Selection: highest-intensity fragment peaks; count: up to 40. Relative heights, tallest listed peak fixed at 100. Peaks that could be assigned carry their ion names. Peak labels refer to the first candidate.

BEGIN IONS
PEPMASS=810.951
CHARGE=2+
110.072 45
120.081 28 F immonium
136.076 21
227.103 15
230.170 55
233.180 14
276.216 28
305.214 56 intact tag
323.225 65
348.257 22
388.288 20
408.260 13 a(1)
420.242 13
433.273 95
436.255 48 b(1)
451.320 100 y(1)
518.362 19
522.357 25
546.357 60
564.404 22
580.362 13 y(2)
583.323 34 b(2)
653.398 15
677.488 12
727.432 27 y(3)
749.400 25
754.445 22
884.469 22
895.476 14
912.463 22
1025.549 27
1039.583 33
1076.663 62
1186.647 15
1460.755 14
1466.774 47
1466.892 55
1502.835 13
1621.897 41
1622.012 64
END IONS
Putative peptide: (+304.21)-MFPVDFEK(+304.21)
Estimated confidence: secure, 99%
Other contenders: n/a
Intensity explained: 24%; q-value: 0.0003; Species: Python bivittatus; Neutral mass: 1619.887 Da; Residues the ladder does not order: P3-D5

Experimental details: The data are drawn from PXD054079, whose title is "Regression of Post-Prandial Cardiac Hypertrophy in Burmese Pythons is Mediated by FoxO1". Origin (species): Python bivittatus. Conditions of this sample: material: heart ventricle tissue; mixed: pooled feeding timepoints (TMT multiplex). Protease used: trypsin. Acquired on Q Exactive HF-X. Multiply charged fragments may be listed at their singly charged m/z, since the data were charge-deconvoluted.